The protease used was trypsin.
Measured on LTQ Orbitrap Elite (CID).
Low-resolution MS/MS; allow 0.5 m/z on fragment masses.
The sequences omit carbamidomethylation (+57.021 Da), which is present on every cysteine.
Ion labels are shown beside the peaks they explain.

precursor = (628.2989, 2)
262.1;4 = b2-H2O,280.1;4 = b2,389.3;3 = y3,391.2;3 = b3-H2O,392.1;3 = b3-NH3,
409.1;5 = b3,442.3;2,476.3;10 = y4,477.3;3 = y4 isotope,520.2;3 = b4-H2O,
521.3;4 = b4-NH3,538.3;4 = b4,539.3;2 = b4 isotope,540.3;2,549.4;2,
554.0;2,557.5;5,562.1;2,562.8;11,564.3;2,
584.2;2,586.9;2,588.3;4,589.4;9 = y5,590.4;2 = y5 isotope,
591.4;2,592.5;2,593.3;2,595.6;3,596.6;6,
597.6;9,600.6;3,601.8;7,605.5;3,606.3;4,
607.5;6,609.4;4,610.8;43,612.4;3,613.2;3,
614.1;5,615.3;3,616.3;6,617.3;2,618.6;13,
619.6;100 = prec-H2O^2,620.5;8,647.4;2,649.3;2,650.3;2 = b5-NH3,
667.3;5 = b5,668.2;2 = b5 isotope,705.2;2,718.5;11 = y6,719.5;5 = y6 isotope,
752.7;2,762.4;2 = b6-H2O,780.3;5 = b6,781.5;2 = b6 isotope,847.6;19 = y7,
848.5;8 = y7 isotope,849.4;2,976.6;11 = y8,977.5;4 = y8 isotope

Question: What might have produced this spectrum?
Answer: [Formyl]-NHEEEISTLR
Conf.: good
Not ruled out: none